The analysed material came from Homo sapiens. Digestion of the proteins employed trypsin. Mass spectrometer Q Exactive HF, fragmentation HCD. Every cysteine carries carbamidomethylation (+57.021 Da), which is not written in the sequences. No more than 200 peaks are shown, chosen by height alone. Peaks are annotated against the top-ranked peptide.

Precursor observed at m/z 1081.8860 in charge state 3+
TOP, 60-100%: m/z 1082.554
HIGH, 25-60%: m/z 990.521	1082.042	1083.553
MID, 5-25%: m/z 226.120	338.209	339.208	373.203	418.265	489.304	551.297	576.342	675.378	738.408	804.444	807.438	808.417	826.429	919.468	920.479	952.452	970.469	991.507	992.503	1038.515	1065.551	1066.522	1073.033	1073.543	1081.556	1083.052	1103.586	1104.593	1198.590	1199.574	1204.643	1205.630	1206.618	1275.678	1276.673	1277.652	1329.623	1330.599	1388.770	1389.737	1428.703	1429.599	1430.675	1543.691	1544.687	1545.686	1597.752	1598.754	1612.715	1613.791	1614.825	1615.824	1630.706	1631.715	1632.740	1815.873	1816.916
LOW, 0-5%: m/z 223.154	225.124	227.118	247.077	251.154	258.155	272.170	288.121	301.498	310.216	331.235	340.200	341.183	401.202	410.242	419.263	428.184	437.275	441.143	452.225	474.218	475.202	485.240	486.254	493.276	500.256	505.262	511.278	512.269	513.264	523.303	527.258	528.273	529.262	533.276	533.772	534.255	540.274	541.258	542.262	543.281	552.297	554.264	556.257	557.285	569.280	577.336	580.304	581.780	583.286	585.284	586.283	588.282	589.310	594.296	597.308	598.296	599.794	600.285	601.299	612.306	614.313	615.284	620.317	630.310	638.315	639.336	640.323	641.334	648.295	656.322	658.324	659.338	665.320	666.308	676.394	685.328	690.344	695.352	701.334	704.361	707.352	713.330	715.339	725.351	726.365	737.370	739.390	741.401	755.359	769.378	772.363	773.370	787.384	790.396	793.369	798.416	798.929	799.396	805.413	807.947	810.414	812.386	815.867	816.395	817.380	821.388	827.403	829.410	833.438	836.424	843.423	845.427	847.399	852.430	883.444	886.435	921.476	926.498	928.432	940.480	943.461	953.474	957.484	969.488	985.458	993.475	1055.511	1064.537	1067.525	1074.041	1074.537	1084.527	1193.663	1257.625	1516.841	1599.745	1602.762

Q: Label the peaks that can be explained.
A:
331.235	y3 +LAK
418.265	y4 +S
489.304	y5 +A
576.342	y6 +S
338.209	y7^2+ +V
804.444	y8 +E
919.468	y9 +D
990.521	y10 +A
1103.586	y11 +L
1204.643	y12 +T
1275.678	y13 +A
1388.770	y14 +L
1516.841	y15 +Q
807.438	y16^2+ +P
969.488	y29^3+
251.154	b2 +HL
452.225	b4 +SN
551.297	b5 +V
638.315	b6 +S
725.351	b7 +S
883.444	b9 +TG
970.469	b10 +S
1198.590	b12 +ID
599.794	b12^2+
1329.623	b13 +M
665.320	b13^2+
1428.703	b14 +V
1543.691	b15 +D
772.363	b15^2+
1630.706	b16 +S
815.867	b16^2+
928.432	b18^2+ +PQ
798.929	y16-NH3^2+
533.276	b5-H2O
620.317	b6-H2O
707.352	b7-H2O
952.452	b10-H2O
1065.551	b11-H2O
1066.522	b11-NH3
1612.715	b16-H2O
223.154	a2
523.303	a5
226.120	int(PQ)
247.077	int(DM)
401.202	int(TLAD)
410.242	int(PQLA)
552.297	b5 isotope
920.479	y9 isotope
921.476	y9 2nd isotope
1067.525	b11-NH3 isotope
1104.593	y11 isotope
1276.673	y13 isotope
1544.687	b15 isotope
1545.686	b15 2nd isotope
1631.715	b16 isotope

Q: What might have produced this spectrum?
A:
- HLSNVSSTGSIDMVDSPQLATLADEVSASLAK 99%